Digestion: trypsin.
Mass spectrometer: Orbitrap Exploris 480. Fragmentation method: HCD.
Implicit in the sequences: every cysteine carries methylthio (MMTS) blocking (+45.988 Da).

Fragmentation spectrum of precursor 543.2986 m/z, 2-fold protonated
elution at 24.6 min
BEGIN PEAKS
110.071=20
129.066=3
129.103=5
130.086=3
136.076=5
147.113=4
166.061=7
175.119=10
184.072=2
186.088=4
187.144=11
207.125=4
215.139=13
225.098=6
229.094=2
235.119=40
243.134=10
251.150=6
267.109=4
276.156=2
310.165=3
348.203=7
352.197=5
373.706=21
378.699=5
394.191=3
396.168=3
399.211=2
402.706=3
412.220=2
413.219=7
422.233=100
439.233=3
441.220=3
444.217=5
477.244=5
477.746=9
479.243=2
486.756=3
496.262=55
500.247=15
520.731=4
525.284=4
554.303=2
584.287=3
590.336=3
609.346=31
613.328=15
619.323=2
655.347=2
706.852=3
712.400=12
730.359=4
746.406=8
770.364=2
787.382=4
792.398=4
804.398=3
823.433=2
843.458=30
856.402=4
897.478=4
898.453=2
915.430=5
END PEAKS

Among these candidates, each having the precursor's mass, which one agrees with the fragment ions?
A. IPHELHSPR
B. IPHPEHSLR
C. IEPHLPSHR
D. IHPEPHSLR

Answer: C

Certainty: near certain
Ion assignments: 110.071 is immonium H; 175.119 is y_1; 207.125 is internal PH-CO; 215.139 is a_2; 225.098 is internal SH; 235.119 is internal PH; 243.134 is b_2; 251.150 is internal HL; 348.203 is internal PHL; 373.706 is y_6 2+; 399.211 is y_3; 422.233 is y_7 2+; 477.244 is b_4; 477.746 is y_8-H2O 2+; 486.756 is y_8 2+; 496.262 is y_4; 609.346 is y_5; 746.406 is y_6; 843.458 is y_7
Further peaks fit a co-eluting peptide: TIHSYQGQVISHEK [z=3] - 147.113 is y_1; 276.156 is y_2; 352.197 is b_3; 439.233 is b_4; 500.247 is y_4; 613.328 is y_5; 712.400 is y_6; 897.478 is y_8; 915.430 is b_8